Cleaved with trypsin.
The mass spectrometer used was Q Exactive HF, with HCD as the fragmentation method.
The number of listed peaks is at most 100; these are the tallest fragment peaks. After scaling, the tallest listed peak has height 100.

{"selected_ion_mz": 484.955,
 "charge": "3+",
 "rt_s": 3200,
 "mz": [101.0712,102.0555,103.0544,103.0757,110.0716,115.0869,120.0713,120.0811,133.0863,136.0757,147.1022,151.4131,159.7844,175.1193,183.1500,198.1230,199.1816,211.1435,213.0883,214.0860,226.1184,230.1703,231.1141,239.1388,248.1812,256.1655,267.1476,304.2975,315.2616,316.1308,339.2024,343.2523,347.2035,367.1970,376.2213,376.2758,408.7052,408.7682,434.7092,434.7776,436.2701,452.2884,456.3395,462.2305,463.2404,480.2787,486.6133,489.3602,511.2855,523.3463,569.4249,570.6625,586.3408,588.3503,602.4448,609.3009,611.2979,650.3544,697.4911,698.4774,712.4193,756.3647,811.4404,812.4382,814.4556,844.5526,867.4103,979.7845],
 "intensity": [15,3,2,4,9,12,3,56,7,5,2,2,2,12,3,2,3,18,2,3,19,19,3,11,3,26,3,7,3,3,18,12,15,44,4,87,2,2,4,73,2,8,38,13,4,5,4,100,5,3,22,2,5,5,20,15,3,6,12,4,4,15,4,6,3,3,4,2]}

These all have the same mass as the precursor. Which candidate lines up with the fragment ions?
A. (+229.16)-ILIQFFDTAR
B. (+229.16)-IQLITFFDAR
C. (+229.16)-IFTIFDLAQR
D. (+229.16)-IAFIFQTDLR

It is A, (+229.16)-ILIQFFDTAR. Ion types: b and y; matched: 10 for A, 4 for B, 2 for C and 2 for D.

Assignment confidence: 99%
Ion assignments:
Imm-Q	101.0712
Imm-F	120.0811
y1	175.1193
intact tag	230.1703
a1	315.2616
b1	343.2523
y3	347.2035
b2	456.3395
y4	462.2305
b3	569.4249
y5	609.3009
b4	697.4911
y6	756.3647
b5	844.5526
y7-17	867.4103